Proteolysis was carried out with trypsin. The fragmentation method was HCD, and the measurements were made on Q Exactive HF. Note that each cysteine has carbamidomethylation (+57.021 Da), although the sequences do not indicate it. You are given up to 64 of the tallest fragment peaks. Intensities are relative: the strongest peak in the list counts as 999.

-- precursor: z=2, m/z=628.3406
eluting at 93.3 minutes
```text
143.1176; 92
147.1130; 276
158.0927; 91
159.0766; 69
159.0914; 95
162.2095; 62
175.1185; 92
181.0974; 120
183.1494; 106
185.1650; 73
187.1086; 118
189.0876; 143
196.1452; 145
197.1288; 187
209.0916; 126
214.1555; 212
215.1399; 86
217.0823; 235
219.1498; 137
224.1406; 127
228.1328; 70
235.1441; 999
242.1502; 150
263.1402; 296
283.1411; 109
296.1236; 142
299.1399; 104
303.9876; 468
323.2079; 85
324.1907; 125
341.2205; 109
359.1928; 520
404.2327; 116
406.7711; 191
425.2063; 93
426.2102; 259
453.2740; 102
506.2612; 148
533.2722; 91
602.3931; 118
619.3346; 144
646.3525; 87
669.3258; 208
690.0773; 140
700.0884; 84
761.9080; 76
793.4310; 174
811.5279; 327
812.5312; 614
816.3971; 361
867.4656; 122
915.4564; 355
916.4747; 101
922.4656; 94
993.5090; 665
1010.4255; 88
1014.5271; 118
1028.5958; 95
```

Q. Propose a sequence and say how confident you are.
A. {"QLVVFYFPDK": 0.99}

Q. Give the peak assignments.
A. y(1) 147.11, a(2) 214.16, b(2)-H2O 224.14, b(2) 242.15, b(3)-H2O 323.21, b(3)-NH3 324.19, b(3) 341.22, y(3) 359.19, y(4) 506.26, prec-H2O++ 619.33, y(5) 669.33, y(6) 816.40, y(7) 915.46, y(8) 1014.53

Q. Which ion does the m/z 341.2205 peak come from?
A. m/z 341.2205 represents b(3), namely the first 3 residues (QLV), charge 1+.